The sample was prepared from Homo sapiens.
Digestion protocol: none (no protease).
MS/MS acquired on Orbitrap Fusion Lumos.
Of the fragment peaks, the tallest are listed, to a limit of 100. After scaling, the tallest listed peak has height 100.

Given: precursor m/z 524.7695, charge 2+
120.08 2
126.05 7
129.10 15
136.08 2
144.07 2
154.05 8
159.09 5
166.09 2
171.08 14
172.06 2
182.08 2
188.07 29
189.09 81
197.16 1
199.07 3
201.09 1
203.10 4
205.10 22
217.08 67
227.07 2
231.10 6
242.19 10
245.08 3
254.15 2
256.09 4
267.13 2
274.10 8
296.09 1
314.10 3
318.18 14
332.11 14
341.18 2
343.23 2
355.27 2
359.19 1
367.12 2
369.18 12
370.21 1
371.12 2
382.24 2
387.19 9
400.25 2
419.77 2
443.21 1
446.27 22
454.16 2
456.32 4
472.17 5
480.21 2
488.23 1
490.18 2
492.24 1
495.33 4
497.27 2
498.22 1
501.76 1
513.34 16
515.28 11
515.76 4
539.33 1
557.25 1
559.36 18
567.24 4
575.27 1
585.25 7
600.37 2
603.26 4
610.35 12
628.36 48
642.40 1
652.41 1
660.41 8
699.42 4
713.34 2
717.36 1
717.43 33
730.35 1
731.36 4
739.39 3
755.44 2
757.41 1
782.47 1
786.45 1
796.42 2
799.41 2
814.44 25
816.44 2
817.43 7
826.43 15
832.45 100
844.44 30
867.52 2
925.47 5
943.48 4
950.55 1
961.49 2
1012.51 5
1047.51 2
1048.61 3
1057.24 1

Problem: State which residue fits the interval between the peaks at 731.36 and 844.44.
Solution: A gap of 113.08 fits leucine or isoleucine (L/I), residue mass 113.08.

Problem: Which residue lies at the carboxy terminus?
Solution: Tryptophan (W)

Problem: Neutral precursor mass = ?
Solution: 1047.524 Da, calculated as (m/z − 1.00728) × 2.

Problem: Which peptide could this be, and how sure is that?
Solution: {"SEDGTLKLW": 0.99}

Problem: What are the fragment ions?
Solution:
mz,ion
159.09,W immonium
189.09,a(2)
199.07,b(2)-H2O
205.10,y(1)
217.08,b(2)
227.07,internal-ED-H2O
242.19,internal-LK
245.08,internal-ED
256.09,internal-DGT-H2O
274.10,internal-DGT
314.10,b(3)-H2O
318.18,y(2)
332.11,b(3)
343.23,internal-TLK
355.27,internal-LKL
371.12,b(4)-H2O
387.19,internal-DGTL
400.25,internal-GTLK
446.27,y(3)
456.32,internal-TLKL
472.17,b(5)-H2O
490.18,b(5)
515.76,precursor-H2O²⁺
559.36,y(4)
575.27,a(6)
585.25,b(6)-H2O
603.26,b(6)
642.40,y(5)-H2O
660.41,y(5)
699.42,y(6)-H2O
713.34,b(7)-H2O
717.43,y(6)
731.36,b(7)
814.44,y(7)-H2O
826.43,b(8)-H2O
832.45,y(7)
844.44,b(8)
943.48,y(8)-H2O
961.49,y(8)